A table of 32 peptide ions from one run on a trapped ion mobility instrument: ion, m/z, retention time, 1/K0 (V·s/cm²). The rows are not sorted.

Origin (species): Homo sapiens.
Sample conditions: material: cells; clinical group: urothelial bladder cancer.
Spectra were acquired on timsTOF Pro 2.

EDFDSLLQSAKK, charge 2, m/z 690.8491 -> 1/K0 0.999, RT 26.4 min
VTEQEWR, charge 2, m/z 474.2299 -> 1/K0 0.763, RT 11.3 min
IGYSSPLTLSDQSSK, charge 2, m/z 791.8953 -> 1/K0 1.016, RT 24.8 min
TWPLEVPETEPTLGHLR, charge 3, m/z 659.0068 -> 1/K0 0.931, RT 34.2 min
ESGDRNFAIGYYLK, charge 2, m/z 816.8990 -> 1/K0 1.048, RT 29.4 min
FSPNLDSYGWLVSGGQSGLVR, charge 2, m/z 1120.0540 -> 1/K0 1.205, RT 39.9 min
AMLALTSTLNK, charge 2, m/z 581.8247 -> 1/K0 0.887, RT 28.1 min
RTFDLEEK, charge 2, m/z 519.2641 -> 1/K0 0.838, RT 12.9 min
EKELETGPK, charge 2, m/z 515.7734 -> 1/K0 0.806, RT 6.1 min
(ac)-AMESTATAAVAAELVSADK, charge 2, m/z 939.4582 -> 1/K0 1.231, RT 42.1 min
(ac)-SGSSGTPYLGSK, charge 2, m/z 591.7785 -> 1/K0 0.893, RT 17.5 min
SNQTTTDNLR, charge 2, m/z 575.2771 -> 1/K0 0.865, RT 7.4 min
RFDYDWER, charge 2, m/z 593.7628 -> 1/K0 0.901, RT 20.1 min
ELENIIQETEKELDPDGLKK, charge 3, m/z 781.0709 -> 1/K0 0.976, RT 36.7 min
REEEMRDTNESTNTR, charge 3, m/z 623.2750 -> 1/K0 0.798, RT 5.6 min
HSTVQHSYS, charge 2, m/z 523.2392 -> 1/K0 0.812, RT 5.1 min
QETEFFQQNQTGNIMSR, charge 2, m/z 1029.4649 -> 1/K0 1.131, RT 26.8 min
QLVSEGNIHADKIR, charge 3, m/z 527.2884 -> 1/K0 0.812, RT 13.5 min
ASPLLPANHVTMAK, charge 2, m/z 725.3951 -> 1/K0 0.988, RT 18.8 min
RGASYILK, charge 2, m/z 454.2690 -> 1/K0 0.777, RT 11.3 min
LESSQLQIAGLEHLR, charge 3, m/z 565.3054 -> 1/K0 0.857, RT 30.1 min
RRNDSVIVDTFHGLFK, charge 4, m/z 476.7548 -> 1/K0 0.787, RT 32.9 min
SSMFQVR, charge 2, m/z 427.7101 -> 1/K0 0.755, RT 18.4 min
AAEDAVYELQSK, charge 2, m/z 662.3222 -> 1/K0 0.912, RT 19.3 min
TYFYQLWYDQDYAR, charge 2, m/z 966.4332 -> 1/K0 1.129, RT 38.8 min
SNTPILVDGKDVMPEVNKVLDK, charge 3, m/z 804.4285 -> 1/K0 1.036, RT 32.6 min
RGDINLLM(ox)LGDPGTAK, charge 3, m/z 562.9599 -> 1/K0 0.810, RT 29.3 min
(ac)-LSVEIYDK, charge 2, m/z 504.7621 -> 1/K0 0.837, RT 16.9 min
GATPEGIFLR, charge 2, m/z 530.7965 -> 1/K0 0.848, RT 28.5 min
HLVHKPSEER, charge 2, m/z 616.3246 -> 1/K0 0.881, RT 5.4 min
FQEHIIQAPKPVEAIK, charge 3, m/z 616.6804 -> 1/K0 0.896, RT 20.6 min
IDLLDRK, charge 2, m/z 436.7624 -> 1/K0 0.782, RT 16.7 min